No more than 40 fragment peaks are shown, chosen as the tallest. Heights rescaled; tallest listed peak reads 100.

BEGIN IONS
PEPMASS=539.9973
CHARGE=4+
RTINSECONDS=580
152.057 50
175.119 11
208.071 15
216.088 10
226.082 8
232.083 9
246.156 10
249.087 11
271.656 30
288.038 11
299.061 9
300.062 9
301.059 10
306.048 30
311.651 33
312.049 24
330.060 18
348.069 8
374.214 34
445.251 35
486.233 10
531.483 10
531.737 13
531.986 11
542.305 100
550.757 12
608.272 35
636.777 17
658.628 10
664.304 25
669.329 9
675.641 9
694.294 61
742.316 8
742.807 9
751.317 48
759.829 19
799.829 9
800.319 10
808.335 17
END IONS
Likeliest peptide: ARDASGGREAEDGDNNPAQAR 0.99
Share of listed intensity explained: 55%
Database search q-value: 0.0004
Taxon: Caulobacter vibrioides
Stretches of unproven order: A1-A10
Annotated peaks: y1 (175.119); y2 (246.156); y5 2+ (271.656); y3 (374.214); y4 (445.251); b10 2+ (486.233); y5 (542.305); b11 2+ (550.757); b12 2+ (608.272); b13 2+ (636.777); b14 2+ (694.294); b15-H2O 2+ (742.316); b15-NH3 2+ (742.807); b15 2+ (751.317); b16-NH3 2+ (799.829); b16 2+ (808.335)

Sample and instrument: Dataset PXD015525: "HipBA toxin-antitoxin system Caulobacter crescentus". Taxon: Caulobacter vibrioides NA1000. Cells lysed by pressure disruption, TCA/acetone protein precipitation, Lys-C/trypsin digestion, SCX fractionation, Fe-IMAC phosphopeptide enrichment; nano-LC C18 reversed phase, Q Exactive data-dependent MS/MS, positive mode. The protease used was trypsin. Precursors were fragmented using HCD; instrument: Q Exactive.